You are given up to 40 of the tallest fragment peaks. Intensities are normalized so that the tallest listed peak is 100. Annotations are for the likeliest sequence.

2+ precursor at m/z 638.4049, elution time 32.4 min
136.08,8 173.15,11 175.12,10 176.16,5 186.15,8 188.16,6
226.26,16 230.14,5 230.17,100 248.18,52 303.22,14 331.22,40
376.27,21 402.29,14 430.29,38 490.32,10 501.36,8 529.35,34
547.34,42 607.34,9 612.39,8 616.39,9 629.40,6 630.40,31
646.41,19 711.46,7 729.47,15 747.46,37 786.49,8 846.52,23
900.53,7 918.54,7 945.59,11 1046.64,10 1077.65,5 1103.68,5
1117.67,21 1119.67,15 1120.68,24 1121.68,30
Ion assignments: 376.27 = y(1) | 490.32 = y(2) | 547.34 = y(3) | 646.41 = y(4) | 747.46 = y(5) | 846.52 = y(6) | 945.59 = y(7) | 331.22 = b(1) | 430.29 = b(2) | 529.35 = b(3) | 630.40 = b(4) | 729.47 = b(5) | 786.49 = b(6) | 900.53 = b(7) | 612.39 = b(4)-H2O | 711.46 = b(5)-H2O | 303.22 = a(1) | 402.29 = a(2) | 501.36 = a(3) | 629.40 = prec-H2O²⁺ | 230.17 = cleaved tag
Top candidate: [TMT6plex]-TVVTVGNK[TMT6plex]
Certainty: 99%
Elemental formula: C51[13C]8H104N12[15N]2O16; Calculated monoisotopic mass: 1274.7964 Da; Matched intensity: 66%; Source protein: Histone-lysine N-methyltransferase 2A (KMT2A, Q03164); Residues: 2269-2276; Organism: Homo sapiens; Observed mass: 1274.795 Da; Order not shown by the fragments: none

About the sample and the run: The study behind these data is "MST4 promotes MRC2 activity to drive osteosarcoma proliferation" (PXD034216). The sample is from Homo sapiens. Sample details: strain: SaOS-2; material: osteosarcoma cells; tmt mix: MST4 overexpression and empty vector control, three replicates each. Digestion was done with trypsin. Mass spectrometer Orbitrap Fusion, fragmentation HCD.